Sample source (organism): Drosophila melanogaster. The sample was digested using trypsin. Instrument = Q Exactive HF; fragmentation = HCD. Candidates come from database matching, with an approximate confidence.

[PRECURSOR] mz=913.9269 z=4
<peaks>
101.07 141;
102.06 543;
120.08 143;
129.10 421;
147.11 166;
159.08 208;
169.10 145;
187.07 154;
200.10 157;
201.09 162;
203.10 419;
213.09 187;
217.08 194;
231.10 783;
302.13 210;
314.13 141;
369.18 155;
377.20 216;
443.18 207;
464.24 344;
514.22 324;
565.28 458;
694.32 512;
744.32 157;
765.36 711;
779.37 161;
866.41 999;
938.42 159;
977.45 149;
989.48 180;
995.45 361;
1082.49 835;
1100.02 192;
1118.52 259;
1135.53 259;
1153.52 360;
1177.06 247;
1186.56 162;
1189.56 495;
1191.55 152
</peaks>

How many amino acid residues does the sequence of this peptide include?
Its length is 35 residues.

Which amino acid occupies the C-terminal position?
K, that is, lysine.

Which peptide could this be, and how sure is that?
TETEAETKVEAPAEAAKPESEATEASETAETSTEK
Match confidence: 0.99

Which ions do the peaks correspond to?
102.06	immonium E
129.10	y1-H2O
147.11	y1
159.08	AS internal
169.10	AP internal
201.09	EA internal
203.10	a2
213.09	b2-H2O
217.08	ES internal
231.10	b2
302.13	TEA internal
314.13	b3-H2O
369.18	EAPA internal
377.20	y3
443.18	b4-H2O
464.24	y4
514.22	b5-H2O
565.28	y5
694.32	y6
765.36	y7
779.37	b15++
866.41	y8
977.45	y9-H2O
989.48	b9
995.45	y9
1082.49	y10
1100.02	b21++
1118.52	b10
1135.53	b22++
1153.52	y11
1177.06	b23-H2O++
1189.56	b11

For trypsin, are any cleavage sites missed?
The count is 1, after K8.

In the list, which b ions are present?
b2, b9, b10, b11, b15, b21 and b22.

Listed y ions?
y1, y3, y4, y5, y6, y7, y8, y9, y10 and y11.

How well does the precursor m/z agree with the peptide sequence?
The m/z calculates to 913.9234, so the error is +3.8 ppm.